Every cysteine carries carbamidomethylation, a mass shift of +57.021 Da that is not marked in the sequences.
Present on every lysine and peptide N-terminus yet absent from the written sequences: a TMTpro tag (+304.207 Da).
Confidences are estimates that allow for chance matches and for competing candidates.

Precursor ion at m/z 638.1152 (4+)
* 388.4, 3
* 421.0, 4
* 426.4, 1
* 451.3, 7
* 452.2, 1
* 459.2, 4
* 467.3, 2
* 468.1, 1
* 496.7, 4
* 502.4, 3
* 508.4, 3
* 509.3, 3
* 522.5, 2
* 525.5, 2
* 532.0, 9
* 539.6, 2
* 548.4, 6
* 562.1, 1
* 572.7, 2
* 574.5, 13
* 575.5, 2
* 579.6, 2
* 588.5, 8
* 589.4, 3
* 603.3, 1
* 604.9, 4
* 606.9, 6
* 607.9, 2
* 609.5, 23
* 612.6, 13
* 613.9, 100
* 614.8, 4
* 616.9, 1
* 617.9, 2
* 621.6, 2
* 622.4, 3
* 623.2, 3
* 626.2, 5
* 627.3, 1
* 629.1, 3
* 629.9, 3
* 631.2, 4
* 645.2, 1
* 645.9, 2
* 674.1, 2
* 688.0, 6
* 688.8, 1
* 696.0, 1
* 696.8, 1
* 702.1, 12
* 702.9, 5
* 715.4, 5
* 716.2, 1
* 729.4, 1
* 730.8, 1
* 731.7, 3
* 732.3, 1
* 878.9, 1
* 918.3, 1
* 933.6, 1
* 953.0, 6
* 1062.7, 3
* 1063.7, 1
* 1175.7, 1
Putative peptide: VSMPDVELNLKS(ph)PK, near certain
Theoretical neutral mass: 2548.4157 Da
Precursor mass error: +6.2 ppm
Intensity explained: 54%
Backbone bonds with an ion: 7 of 13
From protein: Neuroblast differentiation-associated protein AHNAK (AHNAK, Q09666)
Protein positions: 3415-3428
Stretches of unproven order: V1-M3, P4-E7, N9-L10
Annotated peaks:
  451.3 y1
  452.2 y1 iso1
  532.0 b7 2+
  548.4 y2
  574.5 y4 2+
  588.5 b8 2+
  613.9 precursor-H3PO4 4+
  622.4 b3
  688.0 y6 2+
  702.1 b10 2+
  715.4 y3
  1062.7 b7
  1063.7 b7 iso1

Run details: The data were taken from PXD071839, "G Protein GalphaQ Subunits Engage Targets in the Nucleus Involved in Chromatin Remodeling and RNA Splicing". Sample origin: Homo sapiens. Recorded for this sample: strain: HEK293A; material: cells; extract: streptavidin pulldown of biotinylated proteins; multiplexed conditions: Galphaq(Q209L)-TurboID, Galphaq(wild type)-TurboID, TurboID-CaaX control. Proteolytic enzyme: trypsin. Setup: Orbitrap Fusion, CID. Fragment m/z values are accurate only to about 0.5.